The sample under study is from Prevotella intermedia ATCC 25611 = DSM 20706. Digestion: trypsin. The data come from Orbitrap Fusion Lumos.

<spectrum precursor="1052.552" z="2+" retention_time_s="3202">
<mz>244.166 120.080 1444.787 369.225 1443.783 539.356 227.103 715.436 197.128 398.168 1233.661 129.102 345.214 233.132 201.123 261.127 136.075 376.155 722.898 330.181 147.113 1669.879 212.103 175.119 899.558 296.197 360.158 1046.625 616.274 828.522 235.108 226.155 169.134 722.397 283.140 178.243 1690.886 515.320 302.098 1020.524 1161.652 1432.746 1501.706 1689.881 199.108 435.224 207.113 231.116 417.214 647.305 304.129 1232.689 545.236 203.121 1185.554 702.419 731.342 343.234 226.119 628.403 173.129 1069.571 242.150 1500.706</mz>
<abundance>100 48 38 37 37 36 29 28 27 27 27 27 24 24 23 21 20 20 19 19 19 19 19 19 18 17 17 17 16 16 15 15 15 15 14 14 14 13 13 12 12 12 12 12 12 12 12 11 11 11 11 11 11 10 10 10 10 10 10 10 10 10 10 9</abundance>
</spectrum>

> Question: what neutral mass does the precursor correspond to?
2103.089 Da, i.e. (m/z − 1.00728) × 2.

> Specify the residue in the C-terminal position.
Lysine [K].

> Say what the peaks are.
147.113: y1 +K, 244.166: y2 +P, 345.214: y3 +T, 515.320: y5 +GI, 628.403: y6 +L, 715.436: y7 +S, 828.522: y8 +I, 899.558: y9 +A, 1046.625: y10 +F, 1161.652: y11 +D, 1232.689: y12 +A, 1443.783: y14 +PN, 722.397: y14^2, 1669.879: y16 +PE, 201.123: b2 +IS, 435.224: b4 +FS, 129.102: y1-H2O, 226.155: y2-H2O, 330.181: b3-H2O, 417.214: b4-H2O, 173.129: a2, 283.140: internal-PNA, 398.168: internal-PNAD, 545.236: internal-PNADF, 616.274: internal-PNADFA, 120.080: immonium F, 722.898: y14^2 M+1, 1444.787: y14 M+1

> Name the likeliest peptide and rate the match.
* ISFSPEPNADFAISLGITPK (prob. 99%)

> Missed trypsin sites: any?
No missed cleavages.

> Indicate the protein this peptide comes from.
AAA family ATPase (CUB97_05110, A0A2M8M900), residues 112 to 131 (shared; other genes: 8).

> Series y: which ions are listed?
y1, y2, y3, y5, y6, y7, y8, y9, y10, y11, y12, y14 and y16.